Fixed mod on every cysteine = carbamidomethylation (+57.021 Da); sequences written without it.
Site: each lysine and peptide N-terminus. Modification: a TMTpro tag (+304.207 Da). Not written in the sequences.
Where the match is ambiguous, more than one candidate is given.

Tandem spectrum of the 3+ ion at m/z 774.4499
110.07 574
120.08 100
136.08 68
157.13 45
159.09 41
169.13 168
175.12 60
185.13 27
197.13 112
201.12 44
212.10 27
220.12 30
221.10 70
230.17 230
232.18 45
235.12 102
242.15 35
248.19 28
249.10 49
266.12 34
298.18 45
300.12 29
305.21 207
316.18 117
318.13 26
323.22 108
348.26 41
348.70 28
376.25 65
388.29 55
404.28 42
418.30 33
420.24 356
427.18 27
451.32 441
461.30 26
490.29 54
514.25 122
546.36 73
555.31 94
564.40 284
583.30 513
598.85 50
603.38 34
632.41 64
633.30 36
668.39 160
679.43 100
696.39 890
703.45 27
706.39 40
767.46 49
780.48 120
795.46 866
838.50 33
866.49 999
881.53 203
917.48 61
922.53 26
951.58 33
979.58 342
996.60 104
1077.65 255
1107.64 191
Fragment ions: 866.49 is b5, 696.39 is b3, 795.46 is b4, 110.07 is H immonium, 583.30 is b2, 451.32 is y1, 420.24 is b1, 979.58 is b6, 564.40 is y2, 1077.65 is y7, 305.21 is whole tag, 881.53 is y5, 1107.64 is b7, 169.13 is internal-PV-28, 668.39 is a3, 514.25 is internal-PVTTD, 780.48 is y4, 197.13 is internal-PV, 235.12 is internal-HP, 679.43 is y3, 555.31 is a2, 136.08 is Y immonium, 598.85 is y8-18^2, 767.46 is a4, 298.18 is internal-PVT, 157.13 is internal-AL-28, 201.12 is internal-VT, 242.15 is internal-LQ, 266.12 is internal-QH, 838.50 is a5, 951.58 is a6, 300.12 is internal-TTD-18, 185.13 is internal-AL, 318.13 is internal-TTD
Proposed sequence: DYIVALQHPVTTDIK (0.99)
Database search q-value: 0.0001; From protein: Bifunctional UDP-N-acetylglucosamine 2-epimerase/N-acetylmannosamine kinase (Gne, Q91WG8); Protein's organism: Mus musculus; Measured neutral mass: 2320.328 Da; Stretches of unproven order: P9-V10

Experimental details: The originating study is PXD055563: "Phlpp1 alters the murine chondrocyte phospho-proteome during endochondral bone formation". Sample: Mus musculus. Sample details: material: chondrocytes; extract: total protein (unenriched); fraction: 08. Proteolysis was carried out with trypsin. The instrument was Orbitrap Fusion Lumos.